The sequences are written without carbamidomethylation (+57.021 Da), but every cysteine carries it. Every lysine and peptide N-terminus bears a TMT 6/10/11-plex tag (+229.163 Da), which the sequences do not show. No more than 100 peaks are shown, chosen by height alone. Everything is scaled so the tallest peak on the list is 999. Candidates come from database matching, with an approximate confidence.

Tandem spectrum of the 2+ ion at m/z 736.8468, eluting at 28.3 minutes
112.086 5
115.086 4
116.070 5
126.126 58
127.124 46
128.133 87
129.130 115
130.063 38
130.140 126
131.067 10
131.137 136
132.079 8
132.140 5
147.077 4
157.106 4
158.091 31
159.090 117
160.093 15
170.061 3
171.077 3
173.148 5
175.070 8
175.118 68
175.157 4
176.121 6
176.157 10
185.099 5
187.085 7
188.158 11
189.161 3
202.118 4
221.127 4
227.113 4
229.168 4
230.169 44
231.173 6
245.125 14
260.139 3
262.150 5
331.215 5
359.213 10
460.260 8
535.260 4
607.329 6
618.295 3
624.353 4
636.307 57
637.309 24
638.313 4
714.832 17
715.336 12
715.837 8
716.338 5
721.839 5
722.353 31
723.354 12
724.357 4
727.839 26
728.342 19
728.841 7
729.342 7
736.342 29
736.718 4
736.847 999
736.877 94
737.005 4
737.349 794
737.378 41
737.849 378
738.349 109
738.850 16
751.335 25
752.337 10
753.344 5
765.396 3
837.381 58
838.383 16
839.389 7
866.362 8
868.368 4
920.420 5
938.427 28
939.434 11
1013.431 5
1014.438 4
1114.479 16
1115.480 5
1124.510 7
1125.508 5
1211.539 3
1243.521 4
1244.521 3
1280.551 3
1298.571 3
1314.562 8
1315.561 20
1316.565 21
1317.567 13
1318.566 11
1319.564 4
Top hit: ETFDDTWSSR
Posterior probability: 99%
Not ruled out: n/a
Chemical formula: C61[13C]4H94N15[15N]O23
Calculated mass: 1471.6782 Da
Precursor mass error: +0.6 ppm
Backbone bonds with an ion: 9 of 9
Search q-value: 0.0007
Observed mass: 1471.679 Da
Order not shown by the fragments: none
Ions assigned:
mz,ion
175.118,y1+
262.150,y2+
535.260,y4+
636.307,y5+
751.335,y6+
866.362,y7+
1013.431,y8+
1114.479,y9+
359.213,b1+
460.260,b2+
607.329,b3+
722.353,b4+
837.381,b5+
938.427,b6+
1124.510,b7+
1211.539,b8+
1298.571,b9+
157.106,y1-H2O+
158.091,y1-NH3+
245.125,y2-NH3+
618.295,y5-H2O+
920.420,b6-H2O+
1280.551,b9-H2O+
331.215,a1+
727.839,prec-H2O++
736.847,prec++
147.077,int(SS-CO)
175.070,int(SS)
112.086,Imm-R-NH3
159.090,Imm-W
230.169,intact tag
126.126,reporter ion
127.124,reporter ion
128.133,reporter ion
129.130,reporter ion
130.140,reporter ion
131.137,reporter ion
132.140,reporter ion M+1
160.093,Imm-W M+1
176.121,y1+ M+1
231.173,intact tag M+1
637.309,y5+ M+1
638.313,y5+ M+2
723.354,b4+ M+1
724.357,b4+ M+2
728.342,prec-H2O++ M+1
728.841,prec-H2O++ M+2
729.342,prec-H2O++ M+3
737.349,prec++ M+1
737.849,prec++ M+2
738.349,prec++ M+3
752.337,y6+ M+1
753.344,y6+ M+2
838.383,b5+ M+1
839.389,b5+ M+2
939.434,b6+ M+1
1014.438,y8+ M+1
1115.480,y9+ M+1
1125.508,b7+ M+1

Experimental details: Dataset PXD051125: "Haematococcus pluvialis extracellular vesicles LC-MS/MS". Sample details: organism: Haematococcus pluvialis; material: extracellular vesicles from culture medium; treatment: high light (350 µmol/m2/s) and sodium acetate (45 mM) stress; extract: exosome protein extraction kit, tryptic peptides; method: TMT labelling, HPLC fractionation, LC-MS/MS. Peptides were generated by digestion with trypsin.